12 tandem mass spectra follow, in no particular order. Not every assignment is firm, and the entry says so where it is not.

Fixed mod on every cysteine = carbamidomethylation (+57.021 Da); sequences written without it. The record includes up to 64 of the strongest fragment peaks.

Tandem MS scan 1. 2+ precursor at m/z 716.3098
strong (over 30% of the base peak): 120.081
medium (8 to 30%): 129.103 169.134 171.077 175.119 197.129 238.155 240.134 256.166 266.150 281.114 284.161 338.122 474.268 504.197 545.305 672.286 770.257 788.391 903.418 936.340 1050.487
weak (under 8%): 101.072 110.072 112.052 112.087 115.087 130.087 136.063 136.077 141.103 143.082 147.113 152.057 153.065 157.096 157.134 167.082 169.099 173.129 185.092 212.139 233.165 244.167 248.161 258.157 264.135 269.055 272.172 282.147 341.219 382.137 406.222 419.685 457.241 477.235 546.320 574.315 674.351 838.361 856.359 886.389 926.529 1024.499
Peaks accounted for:
- y1 +R, 175.119
- y4 +PTT, 474.268
- y5 +A, 545.305
- y6 +E, 674.351
- y7 +N, 788.391
- y8 +D, 903.418
- y9 +F, 1050.487
- b2 +ST[Phospho], 269.055
- b3 +L, 382.137
- y2-H2O, 258.157
- y4-NH3, 457.241
- y8-NH3, 886.389
- b2-H3PO4, 171.077
- b3-H3PO4, 284.161
- int AP-CO, 141.103
- int AP, 169.099
- immonium R-NH3, 112.087
- immonium F, 120.081
Suggested sequence: ST[Phospho]LFDNEAPTTR 65%; alternatively S[Phospho]TLFDNEAPTTR 30%
The fragments leave the site open.

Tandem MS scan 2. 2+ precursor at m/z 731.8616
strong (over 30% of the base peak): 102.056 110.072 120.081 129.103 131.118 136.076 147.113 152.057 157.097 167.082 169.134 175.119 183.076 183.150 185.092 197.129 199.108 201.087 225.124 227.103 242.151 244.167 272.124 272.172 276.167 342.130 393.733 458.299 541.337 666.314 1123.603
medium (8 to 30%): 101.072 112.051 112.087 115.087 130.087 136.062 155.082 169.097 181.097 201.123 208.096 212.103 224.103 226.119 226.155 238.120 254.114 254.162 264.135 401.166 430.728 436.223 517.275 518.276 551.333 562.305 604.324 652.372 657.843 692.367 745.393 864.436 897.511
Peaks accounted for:
- y1 +K, 147.113
- y4 +PTL, 458.299
- b2 +IQ, 242.151
- y1-H2O, 129.103
- y1-NH3, 130.087
- y5-H3PO4, 541.337
- y8-H3PO4, 897.511
- y10-H3PO4, 1123.603
- y10-H3PO4++, 562.305
- y11-H2O++, 666.314
- b2-NH3, 225.124
- immonium Q, 101.072
- immonium E, 102.056
Suggested sequence: IQPEDLQT[Phospho]PTLK 90%
Calculated monoisotopic mass: 1461.7116 Da | Matched intensity: 25% | Order not shown by the fragments: I1-Q2, P3-T8, P9-L11

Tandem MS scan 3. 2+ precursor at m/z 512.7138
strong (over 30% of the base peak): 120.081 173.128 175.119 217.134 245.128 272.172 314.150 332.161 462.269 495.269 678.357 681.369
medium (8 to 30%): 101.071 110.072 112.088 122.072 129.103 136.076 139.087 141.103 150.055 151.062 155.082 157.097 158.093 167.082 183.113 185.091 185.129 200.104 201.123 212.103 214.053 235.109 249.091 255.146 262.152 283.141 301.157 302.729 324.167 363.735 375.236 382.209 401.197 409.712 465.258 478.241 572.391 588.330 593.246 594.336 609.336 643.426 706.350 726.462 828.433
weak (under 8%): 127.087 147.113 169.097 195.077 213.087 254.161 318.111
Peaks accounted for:
- y1 +R, 175.119
- y2 +S, 262.152
- y3 +L, 375.236
- y4 +S, 462.269
- y5 +F, 609.336
- b2 +TM[Oxidation], 249.091
- y1-NH3, 158.093
- y2-NH3, 245.128
- y6-H3PO4, 678.357
- b2-CH4SO, 185.091
- b3-H3PO4, 318.111
- immonium R-NH3, 112.088
- immonium F, 120.081
Suggested sequence: TM[Oxidation]S[Phospho]FSLSR 98%
Calculated monoisotopic mass: 1023.4096 Da | Matched intensity: 27% | Order not shown by the fragments: T1-M2

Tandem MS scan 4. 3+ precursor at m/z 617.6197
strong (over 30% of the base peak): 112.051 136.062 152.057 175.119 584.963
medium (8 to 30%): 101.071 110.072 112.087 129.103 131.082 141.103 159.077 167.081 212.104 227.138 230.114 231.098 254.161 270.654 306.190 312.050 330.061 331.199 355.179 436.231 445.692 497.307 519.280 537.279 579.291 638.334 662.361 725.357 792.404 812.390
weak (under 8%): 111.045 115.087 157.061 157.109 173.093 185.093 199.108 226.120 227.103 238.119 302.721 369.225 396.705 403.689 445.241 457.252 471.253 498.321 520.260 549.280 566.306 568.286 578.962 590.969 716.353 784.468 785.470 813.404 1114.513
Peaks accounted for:
- y1 +R, 175.119
- y4 +GGF, 436.231
- y5 +T, 537.279
- y7 +ST, 725.357
- y8 +S, 812.390
- y11 +SSQ, 1114.513
- b2++ +RR, 157.109
- b4-H3PO4++, 227.138
- b5-H3PO4++, 270.654
- b7-H2O++, 403.689
- b9-H3PO4++, 471.253
- b15-H3PO4++, 716.353
- prec-H3PO4+++, 584.963
- immonium Q, 101.071
- immonium R-NH3, 112.087
Suggested sequence: RRAS[Phospho]SVSSQSSTTGGFR 90%; alternatively RRASS[Phospho]VSSQSSTTGGFR 5%
The fragments leave the site open.
Calculated monoisotopic mass: 1849.8432 Da | Matched intensity: 23% | Order not shown by the fragments: A3-V6, S7-Q9, S11-T12, G14-F16

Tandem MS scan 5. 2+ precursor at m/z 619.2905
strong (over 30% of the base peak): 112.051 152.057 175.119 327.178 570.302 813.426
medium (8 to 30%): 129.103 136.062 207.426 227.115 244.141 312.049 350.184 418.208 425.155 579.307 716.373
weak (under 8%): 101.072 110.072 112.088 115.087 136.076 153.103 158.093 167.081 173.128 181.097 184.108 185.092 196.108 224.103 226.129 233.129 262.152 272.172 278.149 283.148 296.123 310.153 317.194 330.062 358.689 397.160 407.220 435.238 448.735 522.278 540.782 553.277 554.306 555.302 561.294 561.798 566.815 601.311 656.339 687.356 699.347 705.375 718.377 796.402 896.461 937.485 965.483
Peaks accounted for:
- y1 +R, 175.119
- y3 +PY, 435.238
- y6 +PPS, 716.373
- y6++, 358.689
- y7 +P, 813.426
- y7++, 407.220
- b2 +SR, 244.141
- b3 +T[Phospho], 425.155
- y1-NH3, 158.093
- y3-NH3, 418.208
- y5-H2O, 601.311
- y6-NH3, 699.347
- y7-NH3, 796.402
- y8-H3PO4, 896.461
- y8-H3PO4++, 448.735
- b2-H2O, 226.129
- b2-NH3, 227.115
- b3-H3PO4, 327.178
- b7-H3PO4, 705.375
- b9-H3PO4, 965.483
- a3, 397.160
- prec-H3PO4++, 570.302
- int PS-H2O, 167.081
- int PS, 185.092
- immonium R-NH3, 112.088
- immonium Y, 136.076
Suggested sequence: SRT[Phospho]PPPSPYR 99%
Calculated monoisotopic mass: 1236.5652 Da | Matched intensity: 56% | Order not shown by the fragments: S1-R2, P5-S7, P8-Y9

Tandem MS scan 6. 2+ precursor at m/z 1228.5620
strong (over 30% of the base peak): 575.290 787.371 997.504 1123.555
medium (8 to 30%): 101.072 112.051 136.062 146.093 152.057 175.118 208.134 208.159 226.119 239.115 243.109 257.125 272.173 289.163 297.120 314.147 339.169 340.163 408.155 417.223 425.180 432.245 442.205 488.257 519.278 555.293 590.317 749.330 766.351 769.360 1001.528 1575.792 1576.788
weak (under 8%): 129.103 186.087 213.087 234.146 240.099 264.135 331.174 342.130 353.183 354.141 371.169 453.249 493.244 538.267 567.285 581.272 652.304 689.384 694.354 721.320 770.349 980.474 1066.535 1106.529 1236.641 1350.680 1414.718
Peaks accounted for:
- y1 +R, 175.118
- y2 +N, 289.163
- y3 +Q, 417.223
- y4 +A, 488.257
- y5 +S, 575.290
- y7 +PD, 787.371
- y9 +PL, 997.504
- b2 +AN, 186.087
- b3 +Q, 314.147
- b4 +Q, 442.205
- b5 +L, 555.293
- y7-H2O, 769.360
- y7-NH3, 770.349
- y9-NH3, 980.474
- y10-H3PO4, 1066.535
- y11-H3PO4, 1123.555
- y12-H3PO4, 1236.641
- y13-H3PO4, 1350.680
- y15-H3PO4, 1575.792
- b3-NH3, 297.120
- b4-NH3, 425.180
- b5-NH3, 538.267
- b6-NH3, 652.304
- b7-NH3, 766.351
- int PD, 213.087
- int PQ, 226.119
- int NQ, 243.109
- int QQ, 257.125
- int NPQ, 340.163
- int NQQ, 371.169
- int PQNI, 453.249
- immonium Q, 101.072
- y15-H3PO4 M+1, 1576.788
Suggested sequence: ANQQLNNPQNIGS[Phospho]PLPDSAQNR 90%
Calculated monoisotopic mass: 2455.1241 Da | Matched intensity: 69% | Order not shown by the fragments: A1-N2, N6-S13, P14-L15, P16-D17

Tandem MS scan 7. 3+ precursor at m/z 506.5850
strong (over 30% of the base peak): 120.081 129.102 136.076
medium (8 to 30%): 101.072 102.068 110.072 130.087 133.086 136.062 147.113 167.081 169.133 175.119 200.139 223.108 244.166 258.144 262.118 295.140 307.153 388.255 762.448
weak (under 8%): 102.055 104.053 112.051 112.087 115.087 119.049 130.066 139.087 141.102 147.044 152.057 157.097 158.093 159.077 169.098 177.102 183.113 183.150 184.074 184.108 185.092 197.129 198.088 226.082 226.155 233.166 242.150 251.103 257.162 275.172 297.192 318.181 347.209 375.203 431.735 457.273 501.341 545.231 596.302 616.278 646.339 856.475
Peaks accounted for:
- y1 +K, 147.113
- y2 +Q, 275.172
- y3 +L, 388.255
- y4 +I, 501.341
- y7 +GGF, 762.448
- b2 +YS, 251.103
- y1-H2O, 129.102
- y1-NH3, 130.087
- y2-H2O, 257.162
- y2-NH3, 258.144
- b5-H3PO4, 545.231
- a2, 223.108
- int GGF, 262.118
- int GFI, 318.181
- int IGGF, 375.203
- immonium Q, 101.072
- immonium F, 120.081
- immonium Y, 136.076
Suggested sequence: YSPS[Phospho]QIGGFILQK 80%; alternatively YS[Phospho]PSQIGGFILQK 15%
The fragments leave the site open.

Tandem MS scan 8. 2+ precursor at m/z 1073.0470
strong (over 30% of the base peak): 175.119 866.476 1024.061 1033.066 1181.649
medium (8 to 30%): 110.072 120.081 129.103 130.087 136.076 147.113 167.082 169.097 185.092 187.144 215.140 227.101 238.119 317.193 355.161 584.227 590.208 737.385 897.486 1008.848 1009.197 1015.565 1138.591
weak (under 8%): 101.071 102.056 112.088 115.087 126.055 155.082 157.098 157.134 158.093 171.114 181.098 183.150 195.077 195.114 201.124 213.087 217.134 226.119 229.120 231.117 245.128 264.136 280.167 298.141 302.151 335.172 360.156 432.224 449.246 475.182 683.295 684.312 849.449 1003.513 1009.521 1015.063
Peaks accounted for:
- y1 +R, 175.119
- y8, 866.476
- b2 +VM, 231.117
- b3 +A, 302.151
- y1-NH3, 158.093
- y8-NH3, 849.449
- b11-H3PO4, 1181.649
- prec-H3PO4++, 1024.061
- immonium Q, 101.071
- immonium E, 102.056
- immonium R-NH3, 112.088
Suggested sequence: VMALNSIVRQS[Phospho]PPPITGER 55%

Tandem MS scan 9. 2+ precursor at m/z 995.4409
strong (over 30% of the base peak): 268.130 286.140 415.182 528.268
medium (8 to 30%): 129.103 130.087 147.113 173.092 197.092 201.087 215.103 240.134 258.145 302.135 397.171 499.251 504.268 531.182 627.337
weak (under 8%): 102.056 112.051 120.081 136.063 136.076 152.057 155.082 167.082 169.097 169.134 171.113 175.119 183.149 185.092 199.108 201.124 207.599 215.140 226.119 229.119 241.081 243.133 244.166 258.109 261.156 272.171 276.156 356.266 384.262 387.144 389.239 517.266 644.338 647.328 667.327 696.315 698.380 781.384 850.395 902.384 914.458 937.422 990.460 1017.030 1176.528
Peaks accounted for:
- y1 +K, 147.113
- y2 +E, 276.156
- y3 +L, 389.239
- y4 +D, 504.268
- y5 +Y, 667.327
- b2 +[Acetyl]-AT, 215.103
- b3 +A, 286.140
- b4 +E, 415.182
- b5 +I, 528.268
- b6 +V, 627.337
- b7 +A, 698.380
- y1-H2O, 129.103
- y1-NH3, 130.087
- y7-H3PO4, 850.395
- y8-H3PO4, 937.422
- b2-H2O, 197.092
- b3-H2O, 268.130
- b4-H2O, 397.171
- a3, 258.145
- int TA-H2O, 155.082
- int VA, 171.113
- int TA, 173.092
- int AE, 201.087
- int DL-CO, 201.124
- int EI-CO, 215.140
- int DL, 229.119
- int EI, 243.133
- int AAD, 258.109
- int TAE, 302.135
- immonium E, 102.056
- immonium Y, 136.076
Suggested sequence: [Acetyl]-ATAEIVAADASS[Phospho]NYDLEK 85%; alternatively [Acetyl]-ATAEIVAADAS[Phospho]SNYDLEK 15%
The fragments leave the site open.
Calculated monoisotopic mass: 1988.8616 Da | Matched intensity: 74% | Order not shown by the fragments: A1-T2, A8-N13

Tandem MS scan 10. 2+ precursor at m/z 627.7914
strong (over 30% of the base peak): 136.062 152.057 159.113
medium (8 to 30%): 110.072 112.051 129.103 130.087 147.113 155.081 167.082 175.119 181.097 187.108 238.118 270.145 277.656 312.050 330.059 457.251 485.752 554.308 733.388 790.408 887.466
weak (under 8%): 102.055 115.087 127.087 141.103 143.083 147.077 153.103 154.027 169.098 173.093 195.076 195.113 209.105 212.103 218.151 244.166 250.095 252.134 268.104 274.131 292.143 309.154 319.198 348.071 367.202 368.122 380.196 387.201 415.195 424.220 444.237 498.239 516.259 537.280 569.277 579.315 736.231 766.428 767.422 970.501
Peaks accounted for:
- y1 +K, 147.113
- y2 +A, 218.151
- y3 +T, 319.198
- y5 +PY, 579.315
- y7 +PG, 733.388
- y7++, 367.202
- y8 +G, 790.408
- y9 +P, 887.466
- y9++, 444.237
- b2 +SV, 187.108
- b3 +T[Phospho], 368.122
- y1-H2O, 129.103
- y1-NH3, 130.087
- y10-H3PO4, 970.501
- y10-H3PO4++, 485.752
- b2-H2O, 169.098
- b3-H3PO4, 270.145
- b5-H3PO4, 424.220
- a2, 159.113
- int GPG, 212.103
- int PGP, 252.134
- int PGPG, 309.154
- int PGPY, 415.195
- int PGPGPY, 569.277
Suggested sequence: SVT[Phospho]PGPGPYTAK 98%
Calculated monoisotopic mass: 1253.5693 Da | Matched intensity: 39% | Order not shown by the fragments: S1-V2, P6-G7, P8-Y9

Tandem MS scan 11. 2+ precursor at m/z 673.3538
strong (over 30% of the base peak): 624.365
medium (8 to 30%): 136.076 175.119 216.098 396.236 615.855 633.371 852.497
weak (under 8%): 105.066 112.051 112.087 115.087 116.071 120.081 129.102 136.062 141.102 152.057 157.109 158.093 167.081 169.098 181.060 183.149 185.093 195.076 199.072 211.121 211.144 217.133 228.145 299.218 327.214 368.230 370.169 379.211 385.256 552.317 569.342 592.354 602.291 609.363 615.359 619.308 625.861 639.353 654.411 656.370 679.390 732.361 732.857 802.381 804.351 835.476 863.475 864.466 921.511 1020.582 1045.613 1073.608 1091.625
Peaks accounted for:
- y1 +R, 175.119
- y3 +PL, 385.256
- y5 +PS, 569.342
- y6 +S, 656.370
- y8 +PV, 852.497
- b2 +RA, 228.145
- b3 +V, 327.214
- y1-H2O, 157.109
- y1-NH3, 158.093
- y3-NH3, 368.230
- y5-NH3, 552.317
- y6-NH3, 639.353
- y8-NH3, 835.476
- y9-H3PO4, 921.511
- y10-H3PO4, 1020.582
- y11-H3PO4, 1091.625
- b2-NH3, 211.121
- b4-H3PO4, 396.236
- b6-H3PO4, 592.354
- b7-H3PO4, 679.390
- b9-H3PO4, 863.475
- b11-H3PO4, 1073.608
- a3, 299.218
- prec-H3PO4++, 624.365
- int SP-H2O, 167.081
- int PL-CO, 183.149
- int SP, 185.093
- int PL, 211.144
- immonium R-NH3, 112.087
Suggested sequence: RAVS[Phospho]PVSPSPLR 99%
Calculated monoisotopic mass: 1344.6915 Da | Matched intensity: 63% | Order not shown by the fragments: R1-A2, P5-V6, P8-S9, P10-L11

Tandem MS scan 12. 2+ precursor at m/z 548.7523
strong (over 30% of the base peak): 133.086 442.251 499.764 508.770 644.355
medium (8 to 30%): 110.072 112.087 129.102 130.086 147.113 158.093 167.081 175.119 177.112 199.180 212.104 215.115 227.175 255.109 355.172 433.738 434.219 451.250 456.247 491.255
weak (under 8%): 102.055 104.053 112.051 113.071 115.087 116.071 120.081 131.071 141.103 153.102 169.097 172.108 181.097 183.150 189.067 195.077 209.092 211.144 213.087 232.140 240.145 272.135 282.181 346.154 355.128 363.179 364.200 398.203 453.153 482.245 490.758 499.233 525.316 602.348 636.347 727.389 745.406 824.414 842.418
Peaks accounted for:
- y1 +R, 175.119
- y2 +G, 232.140
- y3 +M, 363.179
- y4 +A, 434.219
- y6 +PL, 644.355
- b2 +DR, 272.135
- b3 +T[Phospho], 453.153
- y1-NH3, 158.093
- y2-NH3, 215.115
- y3-NH3, 346.154
- y7-H3PO4, 727.389
- y7-H3PO4++, 364.200
- y8-H3PO4++, 442.251
- b2-NH3, 255.109
- b3-H3PO4, 355.172
- b6-H3PO4, 636.347
- b8-H3PO4, 824.414
- prec-H3PO4++, 499.764
- int PLA, 282.181
- immonium M, 104.053
- immonium R-NH3, 112.087
Suggested sequence: DRT[Phospho]PLAMGR 99%
Calculated monoisotopic mass: 1095.4896 Da | Matched intensity: 41% | Order not shown by the fragments: D1-R2, P4-L5

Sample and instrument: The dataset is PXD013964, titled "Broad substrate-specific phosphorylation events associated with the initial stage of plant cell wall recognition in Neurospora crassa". Organism of origin: Neurospora crassa. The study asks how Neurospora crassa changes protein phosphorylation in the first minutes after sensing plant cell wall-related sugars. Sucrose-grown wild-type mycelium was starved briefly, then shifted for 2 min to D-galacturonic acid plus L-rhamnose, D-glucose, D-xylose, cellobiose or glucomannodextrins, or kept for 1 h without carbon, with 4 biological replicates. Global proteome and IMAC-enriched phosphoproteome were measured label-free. Enzyme: trypsin. Tandem mass spectra were obtained on Q Exactive.